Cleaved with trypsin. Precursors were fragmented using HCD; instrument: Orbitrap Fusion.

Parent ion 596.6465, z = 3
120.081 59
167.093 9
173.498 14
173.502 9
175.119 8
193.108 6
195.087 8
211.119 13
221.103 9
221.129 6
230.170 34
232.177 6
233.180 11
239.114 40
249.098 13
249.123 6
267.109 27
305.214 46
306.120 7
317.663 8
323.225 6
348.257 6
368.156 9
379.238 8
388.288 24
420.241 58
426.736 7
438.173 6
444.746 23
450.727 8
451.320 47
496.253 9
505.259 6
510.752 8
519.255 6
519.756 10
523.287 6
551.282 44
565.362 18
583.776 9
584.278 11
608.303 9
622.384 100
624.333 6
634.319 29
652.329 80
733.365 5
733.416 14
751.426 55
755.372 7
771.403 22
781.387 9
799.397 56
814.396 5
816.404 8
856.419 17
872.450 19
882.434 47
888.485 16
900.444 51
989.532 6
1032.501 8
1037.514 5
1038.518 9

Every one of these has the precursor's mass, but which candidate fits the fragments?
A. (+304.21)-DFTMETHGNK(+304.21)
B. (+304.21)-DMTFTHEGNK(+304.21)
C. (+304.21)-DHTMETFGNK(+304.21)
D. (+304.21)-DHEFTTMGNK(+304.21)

Final answer: B, (+304.21)-DMTFTHEGNK(+304.21). The counts of b and y ions that match are 7 for A, 14 for B, 5 for C and 5 for D.

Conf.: 99%
Interpreted peaks: 451.320 y1 +K(+304.21), 565.362 y2 +N, 622.384 y3 +G, 751.426 y4 +E, 888.485 y5 +H, 444.746 y5²⁺, 989.532 y6 +T, 420.241 b1 +(+304.21)-D, 551.282 b2 +M, 652.329 b3 +T, 799.397 b4 +F, 900.444 b5 +T, 519.255 b6²⁺ +H, 583.776 b7²⁺ +E, 733.416 y4-H2O, 634.319 b3-H2O, 781.387 b4-H2O, 882.434 b5-H2O, 523.287 a2, 624.333 a3, 771.403 a4, 872.450 a5, 211.119 TH-CO internal, 221.103 TH-H2O internal, 221.129 TF-CO internal, 239.114 TH internal, 249.098 HE-H2O internal, 249.123 TF internal, 267.109 HE internal, 368.156 THE internal, 438.173 HEGN internal, 120.081 immonium F, 305.214 whole tag, 584.278 b7²⁺+i